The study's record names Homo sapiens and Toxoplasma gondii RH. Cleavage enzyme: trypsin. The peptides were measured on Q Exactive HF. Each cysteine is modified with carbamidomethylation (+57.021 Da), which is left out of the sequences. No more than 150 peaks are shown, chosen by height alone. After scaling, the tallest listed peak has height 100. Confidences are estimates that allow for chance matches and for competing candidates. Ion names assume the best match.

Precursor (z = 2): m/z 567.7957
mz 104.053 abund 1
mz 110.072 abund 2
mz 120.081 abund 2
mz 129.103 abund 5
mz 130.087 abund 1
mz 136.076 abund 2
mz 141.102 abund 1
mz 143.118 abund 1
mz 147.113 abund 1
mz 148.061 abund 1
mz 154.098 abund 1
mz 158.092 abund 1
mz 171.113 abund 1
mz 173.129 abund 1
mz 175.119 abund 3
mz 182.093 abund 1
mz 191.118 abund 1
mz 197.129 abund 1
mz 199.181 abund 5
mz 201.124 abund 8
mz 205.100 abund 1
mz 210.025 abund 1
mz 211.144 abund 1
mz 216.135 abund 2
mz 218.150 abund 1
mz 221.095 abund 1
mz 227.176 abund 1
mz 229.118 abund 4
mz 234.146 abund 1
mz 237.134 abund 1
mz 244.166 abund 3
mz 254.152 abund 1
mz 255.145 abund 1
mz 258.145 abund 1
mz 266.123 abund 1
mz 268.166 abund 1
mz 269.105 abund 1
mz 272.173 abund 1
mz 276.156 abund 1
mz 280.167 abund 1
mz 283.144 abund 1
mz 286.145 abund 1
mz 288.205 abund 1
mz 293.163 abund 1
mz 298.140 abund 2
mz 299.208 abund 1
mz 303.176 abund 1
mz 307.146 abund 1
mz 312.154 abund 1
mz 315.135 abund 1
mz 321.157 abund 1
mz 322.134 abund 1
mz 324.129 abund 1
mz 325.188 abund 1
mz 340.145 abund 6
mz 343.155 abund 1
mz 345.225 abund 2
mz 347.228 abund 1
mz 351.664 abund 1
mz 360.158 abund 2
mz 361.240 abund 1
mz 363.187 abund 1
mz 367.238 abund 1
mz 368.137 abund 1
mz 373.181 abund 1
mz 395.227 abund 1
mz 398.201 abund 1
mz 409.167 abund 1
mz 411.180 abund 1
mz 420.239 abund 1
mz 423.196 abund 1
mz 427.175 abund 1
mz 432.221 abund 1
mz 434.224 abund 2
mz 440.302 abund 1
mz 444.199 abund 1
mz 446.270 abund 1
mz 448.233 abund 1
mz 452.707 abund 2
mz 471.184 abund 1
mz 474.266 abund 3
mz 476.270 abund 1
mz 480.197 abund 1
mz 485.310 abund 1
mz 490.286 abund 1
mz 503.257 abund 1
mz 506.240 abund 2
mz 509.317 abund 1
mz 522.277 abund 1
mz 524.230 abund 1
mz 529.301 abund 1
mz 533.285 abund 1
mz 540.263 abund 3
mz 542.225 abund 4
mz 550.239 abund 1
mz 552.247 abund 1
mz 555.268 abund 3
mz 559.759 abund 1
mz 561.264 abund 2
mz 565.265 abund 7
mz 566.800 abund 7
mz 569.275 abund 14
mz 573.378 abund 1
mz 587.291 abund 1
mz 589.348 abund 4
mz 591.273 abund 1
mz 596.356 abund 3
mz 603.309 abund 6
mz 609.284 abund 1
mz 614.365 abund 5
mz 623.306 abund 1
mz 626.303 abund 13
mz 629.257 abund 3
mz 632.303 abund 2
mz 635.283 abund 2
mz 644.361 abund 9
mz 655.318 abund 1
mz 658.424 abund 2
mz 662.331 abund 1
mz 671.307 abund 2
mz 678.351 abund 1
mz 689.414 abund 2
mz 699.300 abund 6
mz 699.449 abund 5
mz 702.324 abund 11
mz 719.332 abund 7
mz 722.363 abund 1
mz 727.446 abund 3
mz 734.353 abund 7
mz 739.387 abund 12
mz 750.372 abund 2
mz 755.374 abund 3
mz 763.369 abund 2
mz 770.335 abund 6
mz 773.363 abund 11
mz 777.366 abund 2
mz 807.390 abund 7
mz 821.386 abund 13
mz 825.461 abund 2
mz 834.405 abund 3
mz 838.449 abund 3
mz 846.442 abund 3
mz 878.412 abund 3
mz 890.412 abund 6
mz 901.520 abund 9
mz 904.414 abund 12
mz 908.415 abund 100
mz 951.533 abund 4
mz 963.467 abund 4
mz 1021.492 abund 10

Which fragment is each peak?
  175.119 y1
  345.225 y3
  474.266 y4
  603.309 y5
  734.353 y6
  821.386 y7
  908.415 y8
  1021.492 y9
  227.176 b2
  158.092 y1-NH3
  890.412 y8-H2O
  199.181 a2
  104.053 imm(M)

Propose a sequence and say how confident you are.
LISSMEELGR
Confidence: firm